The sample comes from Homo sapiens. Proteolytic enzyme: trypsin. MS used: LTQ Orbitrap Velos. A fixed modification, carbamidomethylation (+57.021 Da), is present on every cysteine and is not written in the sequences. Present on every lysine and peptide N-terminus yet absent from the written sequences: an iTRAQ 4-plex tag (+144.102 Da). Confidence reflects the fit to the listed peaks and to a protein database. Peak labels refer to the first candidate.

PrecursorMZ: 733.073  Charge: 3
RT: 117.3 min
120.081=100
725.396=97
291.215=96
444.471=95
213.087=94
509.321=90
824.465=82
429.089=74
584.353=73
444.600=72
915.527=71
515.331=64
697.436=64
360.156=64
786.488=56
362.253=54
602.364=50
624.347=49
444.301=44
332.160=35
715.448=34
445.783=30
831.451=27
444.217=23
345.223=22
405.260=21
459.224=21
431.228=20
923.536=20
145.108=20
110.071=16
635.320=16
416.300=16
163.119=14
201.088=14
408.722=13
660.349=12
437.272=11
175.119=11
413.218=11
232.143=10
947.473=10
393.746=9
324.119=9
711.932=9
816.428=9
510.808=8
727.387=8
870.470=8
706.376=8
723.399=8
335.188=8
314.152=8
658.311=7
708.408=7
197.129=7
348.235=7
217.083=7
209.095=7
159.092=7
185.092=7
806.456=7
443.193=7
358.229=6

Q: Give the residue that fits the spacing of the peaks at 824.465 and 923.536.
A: Delta = 99.071; match: valine (V) (residue mass 99.068).

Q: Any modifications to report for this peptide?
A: Negative.

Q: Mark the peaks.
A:
291.215 y1
362.253 y2
509.321 y3
624.347 y4
725.396 y5
824.465 y6
923.536 y7
232.143 b1
345.223 b2
515.331 b4
602.364 b5
715.448 b6
786.488 b7
915.527 b8
806.456 y6-H2O
584.353 b5-H2O
697.436 b6-H2O
416.300 a3
185.092 PD-CO internal
201.088 AE internal
213.087 PD internal
217.083 TD internal
360.156 PDF internal
459.224 PDFV internal
120.081 imm. F
145.108 cleaved tag

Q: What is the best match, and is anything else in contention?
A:
  SLVASLAEPDFVVTDFAK, 99%